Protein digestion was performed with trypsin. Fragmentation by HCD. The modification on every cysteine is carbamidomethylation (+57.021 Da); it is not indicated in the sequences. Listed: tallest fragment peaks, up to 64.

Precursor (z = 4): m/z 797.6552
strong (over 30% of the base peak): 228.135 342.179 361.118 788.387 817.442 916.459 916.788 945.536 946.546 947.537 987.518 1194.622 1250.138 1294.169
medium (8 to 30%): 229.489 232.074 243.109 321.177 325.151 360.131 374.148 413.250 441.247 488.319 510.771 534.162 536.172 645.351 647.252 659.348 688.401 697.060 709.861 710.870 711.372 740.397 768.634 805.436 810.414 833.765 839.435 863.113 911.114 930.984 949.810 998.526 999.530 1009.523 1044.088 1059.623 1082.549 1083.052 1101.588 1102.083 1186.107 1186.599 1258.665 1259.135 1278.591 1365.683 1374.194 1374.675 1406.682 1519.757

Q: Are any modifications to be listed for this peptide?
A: No, none.

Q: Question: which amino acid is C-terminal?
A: K, lysine.

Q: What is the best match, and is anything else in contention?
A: {"VQNVCAQGEDILNKVLQEESQNKEISSK": "near certain, 99%"}

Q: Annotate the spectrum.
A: 228.135 is b2; 232.074 is internal CA; 243.109 is internal QN; 321.177 is y3; 325.151 is b3-NH3; 342.179 is b3; 374.148 is internal NVC; 413.250 is a4; 441.247 is b4; 510.771 is y9 2+; 805.436 is y7; 839.435 is y22 3+; 863.113 is y23 3+; 916.459 is y24 3+; 916.788 is y24 3+ M+1; 930.984 is y16 2+; 1101.588 is y19 2+; 1102.083 is y19 2+ M+1; 1186.107 is y21-NH3 2+; 1186.599 is y21-NH3 2+ M+1; 1194.622 is y21 2+; 1250.138 is y22-NH3 2+; 1294.169 is y23 2+; 1365.683 is y24-NH3 2+; 1374.194 is y24 2+; 1406.682 is y12; 1519.757 is y13

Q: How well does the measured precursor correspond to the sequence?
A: The mass error is +2.8 ppm, as the calculated m/z is 797.6529.

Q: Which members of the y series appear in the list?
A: y3, y7, y9, y12, y13, y16, y19, y21, y22, y23 and y24.